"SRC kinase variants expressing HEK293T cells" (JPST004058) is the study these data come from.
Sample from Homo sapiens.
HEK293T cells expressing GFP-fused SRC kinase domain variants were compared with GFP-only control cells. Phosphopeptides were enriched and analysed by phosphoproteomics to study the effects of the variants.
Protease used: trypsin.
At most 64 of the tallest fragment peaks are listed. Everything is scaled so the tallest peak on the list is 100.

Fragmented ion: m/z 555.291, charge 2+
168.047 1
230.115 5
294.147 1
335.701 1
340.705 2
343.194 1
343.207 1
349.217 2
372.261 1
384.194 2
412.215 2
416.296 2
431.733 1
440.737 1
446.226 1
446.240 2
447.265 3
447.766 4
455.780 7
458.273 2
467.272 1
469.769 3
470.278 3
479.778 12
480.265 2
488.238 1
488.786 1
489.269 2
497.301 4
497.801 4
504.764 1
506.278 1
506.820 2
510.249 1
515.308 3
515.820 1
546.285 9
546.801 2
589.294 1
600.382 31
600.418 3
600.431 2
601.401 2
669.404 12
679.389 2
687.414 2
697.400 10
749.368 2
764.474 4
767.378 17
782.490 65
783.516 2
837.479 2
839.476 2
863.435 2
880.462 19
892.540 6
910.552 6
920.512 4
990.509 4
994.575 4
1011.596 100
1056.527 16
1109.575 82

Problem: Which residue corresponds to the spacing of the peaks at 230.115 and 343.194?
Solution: The gap amounts to 113.079; the matching residue is leucine or isoleucine (L/I) at residue mass 113.084.

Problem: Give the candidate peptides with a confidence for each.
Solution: TQLS(ph)PSIKR
P(correct): 99%
Other candidates: n/a

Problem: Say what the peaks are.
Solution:
mz,ion
230.12,b2
343.19,b3
384.19,y6(2+)
412.22,b4-H3PO4
416.30,y3
431.73,y7-H2O(2+)
440.74,y7(2+)
455.78,y8-H3PO4(2+)
504.76,y8(2+)
546.29,precursor-H2O(2+)
600.38,y5
669.40,y6-H3PO4
749.37,y6-H2O
767.38,y6
782.49,y7-H3PO4
837.48,b8-H3PO4
863.44,y7-NH3
880.46,y7
910.55,y8-H3PO4
990.51,y8-H2O
1109.58,precursor

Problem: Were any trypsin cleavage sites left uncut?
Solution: After K8; 1 in total.

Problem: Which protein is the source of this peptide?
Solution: Biorientation of chromosomes in cell division protein 1-like 1 (BOD1L1, Q8NFC6), residues 3016 to 3024.

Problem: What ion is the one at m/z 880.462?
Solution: The peak at m/z 880.462 belongs to y7, i.e. the last 7 residues (LSPSIKR), charge 1+.

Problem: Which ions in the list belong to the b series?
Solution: b2 and b3.